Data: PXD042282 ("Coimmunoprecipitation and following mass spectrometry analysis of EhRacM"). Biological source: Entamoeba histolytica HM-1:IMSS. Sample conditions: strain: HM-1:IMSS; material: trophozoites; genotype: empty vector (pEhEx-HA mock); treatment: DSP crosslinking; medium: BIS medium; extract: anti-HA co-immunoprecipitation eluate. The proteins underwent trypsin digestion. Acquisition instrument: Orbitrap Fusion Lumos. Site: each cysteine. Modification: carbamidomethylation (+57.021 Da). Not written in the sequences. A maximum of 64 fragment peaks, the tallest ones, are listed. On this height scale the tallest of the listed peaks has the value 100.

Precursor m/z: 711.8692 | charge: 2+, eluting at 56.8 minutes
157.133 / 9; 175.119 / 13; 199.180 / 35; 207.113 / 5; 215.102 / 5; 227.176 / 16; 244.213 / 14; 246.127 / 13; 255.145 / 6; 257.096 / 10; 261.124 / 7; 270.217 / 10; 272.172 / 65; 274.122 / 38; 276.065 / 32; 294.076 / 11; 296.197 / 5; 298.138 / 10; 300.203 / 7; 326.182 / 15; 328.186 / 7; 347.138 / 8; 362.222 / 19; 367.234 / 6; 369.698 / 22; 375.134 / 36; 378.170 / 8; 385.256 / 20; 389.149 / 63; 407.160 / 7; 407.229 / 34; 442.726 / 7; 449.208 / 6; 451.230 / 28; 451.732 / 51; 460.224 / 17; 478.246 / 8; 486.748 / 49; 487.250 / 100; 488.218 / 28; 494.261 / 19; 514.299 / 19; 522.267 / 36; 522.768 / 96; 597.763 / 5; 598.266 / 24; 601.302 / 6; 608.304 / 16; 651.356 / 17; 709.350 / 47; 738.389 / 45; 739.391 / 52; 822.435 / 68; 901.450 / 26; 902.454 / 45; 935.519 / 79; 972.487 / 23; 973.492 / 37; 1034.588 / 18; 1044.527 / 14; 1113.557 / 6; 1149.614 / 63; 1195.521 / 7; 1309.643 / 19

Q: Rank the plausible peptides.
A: ICDVIITNSPYK (confidence 0.99)

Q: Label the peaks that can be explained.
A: 246.127 -> a2 | 274.122 -> b2 | 328.186 -> int. DVI | 375.134 -> int. CDV | 389.149 -> b3 | 407.229 -> y3 | 460.224 -> a4 | 488.218 -> b4 | 494.261 -> y4 | 601.302 -> b5 | 608.304 -> y5 | 709.350 -> y6 | 822.435 -> y7 | 935.519 -> y8 | 1034.588 -> y9 | 1113.557 -> b10 | 1149.614 -> y10 | 1309.643 -> y11

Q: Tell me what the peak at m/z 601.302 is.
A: Peak m/z 601.302 -> b5: the first 5 residues (ICDVI), charge 1+.

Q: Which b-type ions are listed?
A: b2, b3, b4, b5 and b10.

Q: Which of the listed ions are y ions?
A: y3, y4, y5, y6, y7, y8, y9, y10 and y11.

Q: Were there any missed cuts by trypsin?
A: Missed sites: 0.